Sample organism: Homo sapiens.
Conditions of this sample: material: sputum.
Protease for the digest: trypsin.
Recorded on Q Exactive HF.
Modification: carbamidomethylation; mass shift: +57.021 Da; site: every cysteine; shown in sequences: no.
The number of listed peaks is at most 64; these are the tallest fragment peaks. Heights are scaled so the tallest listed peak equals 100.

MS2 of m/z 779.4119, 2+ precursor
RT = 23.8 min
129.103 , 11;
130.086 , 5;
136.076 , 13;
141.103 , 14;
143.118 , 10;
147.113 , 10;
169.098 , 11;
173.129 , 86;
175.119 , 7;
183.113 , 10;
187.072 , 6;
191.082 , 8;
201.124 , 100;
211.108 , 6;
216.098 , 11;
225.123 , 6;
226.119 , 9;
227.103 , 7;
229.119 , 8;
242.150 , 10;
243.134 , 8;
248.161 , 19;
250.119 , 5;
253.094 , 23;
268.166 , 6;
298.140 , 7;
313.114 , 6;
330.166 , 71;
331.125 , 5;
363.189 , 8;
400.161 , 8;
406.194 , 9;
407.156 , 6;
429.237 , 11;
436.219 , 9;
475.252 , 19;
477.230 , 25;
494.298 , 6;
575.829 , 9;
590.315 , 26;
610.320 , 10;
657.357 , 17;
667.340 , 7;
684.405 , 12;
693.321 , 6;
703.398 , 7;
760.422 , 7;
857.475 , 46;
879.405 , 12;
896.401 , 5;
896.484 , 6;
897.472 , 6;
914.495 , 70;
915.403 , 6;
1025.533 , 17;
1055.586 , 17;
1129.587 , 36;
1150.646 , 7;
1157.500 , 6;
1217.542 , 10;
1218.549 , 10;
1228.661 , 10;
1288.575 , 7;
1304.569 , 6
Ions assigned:
201.12: b2
173.13: a2
330.17: b3
914.50: y9
857.48: y8
1129.59: y11
590.32: y5
477.23: y4
248.16: y2
1025.53: y10-NH3
429.24: b4
216.10: internal SQ
129.10: y1-H2O
1228.66: y12
610.32: internal PGLLND
183.11: b2-H2O
147.11: y1
229.12: internal EV
363.19: y3
243.13: internal LE
703.40: y6
760.42: y7
268.17: internal PGL
896.48: y9-H2O
897.47: y9-NH3
225.12: internal LE-H2O
313.11: internal NDT-H2O
211.11: internal EV-H2O
331.13: internal NDT
130.09: y1-NH3
Interpretation: SLEVSQGPGLLNDTK - firm
Modified residues: none
Bonds covered: 12 of 14
Measured neutral mass: 1556.809 Da
Specificity: one end was not made by the enzyme